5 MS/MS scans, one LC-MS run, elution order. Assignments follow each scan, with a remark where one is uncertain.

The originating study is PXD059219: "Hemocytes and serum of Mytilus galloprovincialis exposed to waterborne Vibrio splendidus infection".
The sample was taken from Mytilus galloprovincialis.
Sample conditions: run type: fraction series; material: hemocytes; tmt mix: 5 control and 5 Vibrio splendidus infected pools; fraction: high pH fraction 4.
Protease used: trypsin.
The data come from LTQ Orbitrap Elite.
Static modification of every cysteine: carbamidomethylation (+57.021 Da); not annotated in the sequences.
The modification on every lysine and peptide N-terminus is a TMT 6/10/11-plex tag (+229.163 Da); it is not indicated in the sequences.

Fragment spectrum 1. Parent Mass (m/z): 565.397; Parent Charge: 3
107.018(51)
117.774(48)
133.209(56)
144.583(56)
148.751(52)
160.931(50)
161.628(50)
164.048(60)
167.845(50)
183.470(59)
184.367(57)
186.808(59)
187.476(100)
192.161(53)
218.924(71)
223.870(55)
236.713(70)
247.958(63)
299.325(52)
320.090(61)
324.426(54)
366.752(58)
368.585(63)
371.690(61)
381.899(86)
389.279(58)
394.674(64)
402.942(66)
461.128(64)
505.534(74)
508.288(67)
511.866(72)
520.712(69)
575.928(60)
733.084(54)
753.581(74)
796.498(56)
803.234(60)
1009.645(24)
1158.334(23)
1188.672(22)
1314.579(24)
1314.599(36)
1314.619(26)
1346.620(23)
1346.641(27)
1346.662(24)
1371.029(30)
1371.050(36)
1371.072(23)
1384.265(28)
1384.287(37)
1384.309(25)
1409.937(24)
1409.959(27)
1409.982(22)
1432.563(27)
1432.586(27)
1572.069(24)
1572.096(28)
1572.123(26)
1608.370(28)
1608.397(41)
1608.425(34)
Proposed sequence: unassigned

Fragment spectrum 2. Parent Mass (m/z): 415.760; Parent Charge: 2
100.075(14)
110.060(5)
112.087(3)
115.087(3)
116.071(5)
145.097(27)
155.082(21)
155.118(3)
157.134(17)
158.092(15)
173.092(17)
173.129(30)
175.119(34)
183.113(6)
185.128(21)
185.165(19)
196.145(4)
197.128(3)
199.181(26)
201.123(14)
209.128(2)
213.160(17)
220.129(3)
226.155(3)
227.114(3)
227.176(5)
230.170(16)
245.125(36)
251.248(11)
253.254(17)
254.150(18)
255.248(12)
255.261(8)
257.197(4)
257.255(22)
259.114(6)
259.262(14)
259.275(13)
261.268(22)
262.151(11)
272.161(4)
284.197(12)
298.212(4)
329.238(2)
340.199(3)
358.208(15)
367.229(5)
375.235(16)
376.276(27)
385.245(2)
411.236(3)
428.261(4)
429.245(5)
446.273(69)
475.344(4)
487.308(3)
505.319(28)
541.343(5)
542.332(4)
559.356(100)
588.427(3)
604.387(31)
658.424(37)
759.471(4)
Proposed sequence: no reliable match

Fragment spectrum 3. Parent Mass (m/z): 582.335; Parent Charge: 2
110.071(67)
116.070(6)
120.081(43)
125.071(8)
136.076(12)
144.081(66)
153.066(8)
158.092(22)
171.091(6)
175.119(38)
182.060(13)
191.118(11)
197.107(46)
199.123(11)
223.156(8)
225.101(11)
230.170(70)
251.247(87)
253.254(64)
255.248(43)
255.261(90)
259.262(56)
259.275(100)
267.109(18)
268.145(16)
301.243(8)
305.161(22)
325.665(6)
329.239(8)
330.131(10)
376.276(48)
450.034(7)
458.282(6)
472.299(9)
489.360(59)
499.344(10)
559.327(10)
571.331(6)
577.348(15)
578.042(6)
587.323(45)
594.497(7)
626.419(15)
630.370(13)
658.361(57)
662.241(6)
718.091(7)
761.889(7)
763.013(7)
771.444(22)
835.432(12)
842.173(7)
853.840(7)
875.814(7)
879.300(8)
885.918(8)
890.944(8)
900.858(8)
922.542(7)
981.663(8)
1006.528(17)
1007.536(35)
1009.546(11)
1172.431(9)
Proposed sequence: VEEALAFR
Match confidence: probable, 85%
Elemental formula: C50[13C]4H87N12[15N]O15 | Bonds covered: 6 of 7
Fragment matches: cleaved tag (230.17), b4 (658.36), b3 (587.32), imm(F) (120.08), y1 (175.12), b5 (771.44), y2-NH3 (305.16), y1-NH3 (158.09), y5 (577.35), a4 (630.37), y7 (835.43), a3 (559.33), internal EEA (330.13), b1 (329.24), a1 (301.24), b2 (458.28)

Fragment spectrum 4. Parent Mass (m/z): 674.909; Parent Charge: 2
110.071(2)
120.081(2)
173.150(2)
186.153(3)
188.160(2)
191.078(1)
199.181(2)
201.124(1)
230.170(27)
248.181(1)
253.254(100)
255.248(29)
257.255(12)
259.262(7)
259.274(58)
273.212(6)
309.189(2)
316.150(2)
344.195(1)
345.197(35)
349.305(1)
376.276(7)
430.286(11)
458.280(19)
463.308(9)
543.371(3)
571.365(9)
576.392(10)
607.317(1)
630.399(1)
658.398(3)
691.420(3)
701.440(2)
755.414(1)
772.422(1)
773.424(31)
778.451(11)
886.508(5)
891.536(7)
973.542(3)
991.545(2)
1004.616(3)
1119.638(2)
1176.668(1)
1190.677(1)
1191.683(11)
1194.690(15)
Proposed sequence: DIISDISK
Match confidence: probable, 95%
Elemental formula: C54[13C]8H107N11[15N]2O19 | Bonds covered: 7 of 7
Fragment matches: b1 (345.20), b5 (773.42), cleaved tag (230.17), b2 (458.28), y5 (778.45), a2 (430.29), y3 (576.39), b3 (571.37), y2 (463.31), y1 (376.28), y6 (891.54), b6 (886.51), b4 (658.40), y7 (1004.62), a3 (543.37), y4 (691.42), b7 (973.54), internal ISD (316.15), a4 (630.40), b5-H2O (755.41)

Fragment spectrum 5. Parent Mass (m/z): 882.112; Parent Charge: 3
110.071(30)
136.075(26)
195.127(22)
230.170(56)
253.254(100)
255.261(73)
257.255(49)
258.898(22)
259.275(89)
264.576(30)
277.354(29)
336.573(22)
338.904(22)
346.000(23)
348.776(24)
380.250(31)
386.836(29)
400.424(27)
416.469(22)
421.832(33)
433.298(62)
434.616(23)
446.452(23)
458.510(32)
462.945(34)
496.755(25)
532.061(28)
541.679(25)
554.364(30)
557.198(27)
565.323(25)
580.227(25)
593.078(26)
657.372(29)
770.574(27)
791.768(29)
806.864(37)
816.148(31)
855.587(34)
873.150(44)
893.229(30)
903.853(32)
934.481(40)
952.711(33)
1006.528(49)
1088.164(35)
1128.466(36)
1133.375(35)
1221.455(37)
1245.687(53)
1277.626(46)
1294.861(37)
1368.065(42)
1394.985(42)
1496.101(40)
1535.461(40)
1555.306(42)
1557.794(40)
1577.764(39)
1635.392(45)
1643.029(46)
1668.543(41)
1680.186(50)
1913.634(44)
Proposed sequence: ADIQNYACDGCYEPLLVGK
Match confidence: possible, 50%
Fragment matches: y2 (433.30), cleaved tag (230.17), b6 (934.48), y6 (855.59), b4 (657.37), imm(Y) (136.08)